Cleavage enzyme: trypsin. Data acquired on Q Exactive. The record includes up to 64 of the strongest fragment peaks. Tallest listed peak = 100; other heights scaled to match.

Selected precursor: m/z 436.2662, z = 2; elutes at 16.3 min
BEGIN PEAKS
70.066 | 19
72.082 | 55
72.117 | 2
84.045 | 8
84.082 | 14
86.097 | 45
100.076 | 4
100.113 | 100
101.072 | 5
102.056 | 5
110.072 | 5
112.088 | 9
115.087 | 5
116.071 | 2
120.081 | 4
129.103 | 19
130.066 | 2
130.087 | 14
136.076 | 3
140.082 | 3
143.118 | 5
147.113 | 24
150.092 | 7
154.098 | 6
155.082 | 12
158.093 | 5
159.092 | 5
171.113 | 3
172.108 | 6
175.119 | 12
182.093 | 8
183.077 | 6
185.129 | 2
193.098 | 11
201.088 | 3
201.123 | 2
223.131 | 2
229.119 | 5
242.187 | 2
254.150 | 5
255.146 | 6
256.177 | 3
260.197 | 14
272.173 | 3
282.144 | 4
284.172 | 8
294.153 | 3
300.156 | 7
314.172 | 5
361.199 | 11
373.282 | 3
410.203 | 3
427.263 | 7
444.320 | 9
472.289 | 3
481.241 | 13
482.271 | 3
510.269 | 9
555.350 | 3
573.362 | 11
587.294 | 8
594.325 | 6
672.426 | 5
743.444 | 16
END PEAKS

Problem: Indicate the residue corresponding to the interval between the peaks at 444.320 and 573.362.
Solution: The gap is 129.042, which matches glutamate (E), residue mass 129.043.

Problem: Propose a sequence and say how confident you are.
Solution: QAVEALLK (99%)

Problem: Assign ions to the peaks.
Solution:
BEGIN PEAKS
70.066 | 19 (unknown)
72.082 | 55 (imm V)
72.117 | 2 (unknown)
84.045 | 8 (imm E-H2O)
84.082 | 14 (imm K-NH3)
86.097 | 45 (imm L/I)
100.076 | 4 (unknown)
100.113 | 100 (unknown)
101.072 | 5 (a1+)
102.056 | 5 (imm E)
110.072 | 5 (unknown)
112.088 | 9 (unknown)
115.087 | 5 (unknown)
116.071 | 2 (unknown)
120.081 | 4 (unknown)
129.103 | 19 (y1-H2O+)
130.066 | 2 (unknown)
130.087 | 14 (y1-NH3+)
136.076 | 3 (unknown)
140.082 | 3 (unknown)
143.118 | 5 (unknown)
147.113 | 24 (y1+)
150.092 | 7 (unknown)
154.098 | 6 (unknown)
155.082 | 12 (unknown)
158.093 | 5 (unknown)
159.092 | 5 (unknown)
171.113 | 3 (unknown)
172.108 | 6 (a2+)
175.119 | 12 (unknown)
182.093 | 8 (b2-H2O+)
183.077 | 6 (b2-NH3+)
185.129 | 2 (unknown)
193.098 | 11 (unknown)
201.088 | 3 (unknown)
201.123 | 2 (unknown)
223.131 | 2 (unknown)
229.119 | 5 (unknown)
242.187 | 2 (y2-H2O+)
254.150 | 5 (unknown)
255.146 | 6 (unknown)
256.177 | 3 (unknown)
260.197 | 14 (y2+)
272.173 | 3 (unknown)
282.144 | 4 (b3-NH3+)
284.172 | 8 (unknown)
294.153 | 3 (unknown)
300.156 | 7 (internal AVE)
314.172 | 5 (internal EAL)
361.199 | 11 (unknown)
373.282 | 3 (y3+)
410.203 | 3 (b4-H2O+)
427.263 | 7 (p-H2O++)
444.320 | 9 (y4+)
472.289 | 3 (unknown)
481.241 | 13 (b5-H2O+)
482.271 | 3 (unknown)
510.269 | 9 (unknown)
555.350 | 3 (y5-H2O+)
573.362 | 11 (y5+)
587.294 | 8 (unknown)
594.325 | 6 (b6-H2O+)
672.426 | 5 (y6+)
743.444 | 16 (unknown)
END PEAKS

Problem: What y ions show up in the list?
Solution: y1, y2, y3, y4, y5 and y6.

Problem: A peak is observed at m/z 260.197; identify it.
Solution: m/z 260.197, ion y2+, the last 2 residues (LK), charge 1+.